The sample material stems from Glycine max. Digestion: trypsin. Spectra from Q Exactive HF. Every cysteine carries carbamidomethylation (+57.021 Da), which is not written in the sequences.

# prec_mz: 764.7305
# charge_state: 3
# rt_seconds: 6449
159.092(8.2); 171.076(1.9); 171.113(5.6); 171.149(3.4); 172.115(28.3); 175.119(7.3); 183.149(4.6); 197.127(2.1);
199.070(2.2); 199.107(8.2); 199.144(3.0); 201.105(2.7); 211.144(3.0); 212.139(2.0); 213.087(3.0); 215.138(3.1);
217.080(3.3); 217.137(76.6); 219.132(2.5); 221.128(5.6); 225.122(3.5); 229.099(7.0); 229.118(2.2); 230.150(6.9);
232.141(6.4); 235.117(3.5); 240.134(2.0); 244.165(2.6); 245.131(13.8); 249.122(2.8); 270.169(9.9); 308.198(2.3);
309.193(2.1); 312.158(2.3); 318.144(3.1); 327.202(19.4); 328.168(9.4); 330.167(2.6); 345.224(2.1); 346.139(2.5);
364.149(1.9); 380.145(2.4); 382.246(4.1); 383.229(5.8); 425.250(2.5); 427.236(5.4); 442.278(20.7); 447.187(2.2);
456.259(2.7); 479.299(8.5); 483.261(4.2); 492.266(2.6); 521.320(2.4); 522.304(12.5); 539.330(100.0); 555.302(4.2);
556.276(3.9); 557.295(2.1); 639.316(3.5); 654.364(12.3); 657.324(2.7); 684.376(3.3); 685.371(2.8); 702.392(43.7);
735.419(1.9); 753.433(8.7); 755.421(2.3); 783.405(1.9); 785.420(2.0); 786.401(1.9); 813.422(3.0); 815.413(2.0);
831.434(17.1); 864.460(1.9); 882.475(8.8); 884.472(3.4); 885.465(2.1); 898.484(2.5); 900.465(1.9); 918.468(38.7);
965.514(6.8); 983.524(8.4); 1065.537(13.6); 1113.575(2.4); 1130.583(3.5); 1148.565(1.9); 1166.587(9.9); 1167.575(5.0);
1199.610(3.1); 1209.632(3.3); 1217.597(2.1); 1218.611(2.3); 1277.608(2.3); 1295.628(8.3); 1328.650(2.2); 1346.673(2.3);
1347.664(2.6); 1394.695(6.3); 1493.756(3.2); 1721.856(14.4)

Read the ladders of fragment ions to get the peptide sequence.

Precursor m/z = 764.7305, charge = 3+, neutral mass = 2291.170 Da.

The y series goes from the C-terminus, and its starting value is water plus a proton (19.018):
y1 175.119: +156.101 = R
y2 232.141: +57.022 = G
y3 345.224: +113.083 = L/I
y4 442.278: +97.054 = P
y5 539.330: +97.052 = P
y6 702.392: +163.062 = Y
y7 831.434: +129.042 = E
y8 918.468: +87.034 = S
y9 1065.537: +147.069 = F
y10 1166.587: +101.050 = T
y11 1295.628: +129.041 = E
y12 1394.695: +99.067 = V
y13 1493.756: +99.061 = V
y15 1721.856: +228.100 = tentatively D + L/I, or E + V, or M + P, or N + N, order unknown
What remains between the final y ion and the whole peptide (MH+)? 570.32 = a gap (residues unknown)

b fragments, read from the N-terminus, starting with one proton (1.007):
b2 245.131: +244.124 = tentatively F + P, or L/I + M, order unknown
b 898.484: +653.353 = a gap (residues unknown)

Between the cleavages of b 245.131 and y 1721.856, by the precursor mass: 326.20 = a gap (residues unknown)

Together the steps give {244.124}{326.20}{228.100}VVETFSEYPPLGR, with each open stretch written as its mass. Read L as L or I.

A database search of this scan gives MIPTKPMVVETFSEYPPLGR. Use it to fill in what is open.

244.124 Da is MI, whose residues add up to 244.125.
326.20 Da is PTK, whose residues add up to 326.195.
228.100 Da is PM, whose residues add up to 228.093.
Its calculated mass is 2291.169 Da, and the precursor gives 2291.170.

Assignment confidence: 99%
Fragment ions:
ion	m/z
LG internal	171.113
VV-28 internal	171.149
y1	175.119
IP-28 internal	183.149
PT internal	199.107
VV internal	199.144
PM-28 internal	201.105
IP internal	211.144
TK-18 internal	212.139
a2	217.137
TF-28 internal	221.128
PM internal	229.099
VE internal	229.118
TK internal	230.150
y2	232.141
b2	245.131
TF internal	249.122
y5^2	270.169
PPL internal	308.198
PTK-18 internal	309.193
VET-18 internal	312.158
PTK internal	327.202
PMV internal	328.168
VET internal	330.167
y3	345.224
FSE-18 internal	346.139
FSE internal	364.149
SEY internal	380.145
y4-17	425.250
PMVV internal	427.236
y4	442.278
y5-17	522.304
y5	539.330
PMVVE internal	556.276
y11-18^2	639.316
PTKPMV internal	654.364
PMVVET internal	657.324
y6-17	685.371
y6	702.392
y7-18	813.422
y7	831.434
b8	898.484
y8-18	900.465
y8	918.468
y9	1065.537
y10-18	1148.565
y10	1166.587
b11-18	1209.632
y11-18	1277.608
y11	1295.628
y12	1394.695
y13	1493.756
y15	1721.856